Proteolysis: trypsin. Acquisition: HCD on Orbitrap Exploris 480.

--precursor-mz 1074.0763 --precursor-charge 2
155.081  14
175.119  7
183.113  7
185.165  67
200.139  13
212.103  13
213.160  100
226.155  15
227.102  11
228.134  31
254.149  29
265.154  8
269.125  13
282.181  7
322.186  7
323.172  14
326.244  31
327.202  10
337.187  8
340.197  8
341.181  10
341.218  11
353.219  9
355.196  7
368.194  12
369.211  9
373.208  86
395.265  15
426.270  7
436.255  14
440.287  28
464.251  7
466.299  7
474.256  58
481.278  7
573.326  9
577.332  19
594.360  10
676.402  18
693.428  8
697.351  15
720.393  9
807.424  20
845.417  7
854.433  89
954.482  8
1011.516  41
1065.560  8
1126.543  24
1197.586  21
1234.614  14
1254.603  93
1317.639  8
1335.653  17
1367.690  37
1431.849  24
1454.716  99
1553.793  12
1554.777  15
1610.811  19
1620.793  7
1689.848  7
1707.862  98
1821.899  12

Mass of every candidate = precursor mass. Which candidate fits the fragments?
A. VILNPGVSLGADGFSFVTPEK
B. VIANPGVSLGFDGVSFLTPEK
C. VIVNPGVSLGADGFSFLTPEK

The answer is A.

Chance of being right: 99%
Fragment assignments: 373.21 is y3, 474.26 is y4, 573.33 is y5, 720.39 is y6, 807.42 is y7, 1011.52 is y9, 1126.54 is y10, 1197.59 is y11, 1254.60 is y12, 1367.69 is y13, 1454.72 is y14, 1553.79 is y15, 1610.81 is y16, 1707.86 is y17, 854.43 is y17²⁺, 1821.90 is y18, 213.16 is b2, 326.24 is b3, 440.29 is b4, 594.36 is b6, 693.43 is b7, 355.20 is y3-H2O, 1689.85 is y17-H2O, 577.33 is b6-NH3, 676.40 is b7-NH3, 185.17 is a2, 1065.56 is precursor-NH3²⁺, 155.08 is PG internal, 200.14 is LN-CO internal, 212.10 is NP internal, 227.10 is PE internal, 228.13 is LN internal, 254.15 is PGV internal, 269.13 is NPG internal, 341.18 is PGVS internal, 341.22 is ILN internal, 368.19 is NPGV internal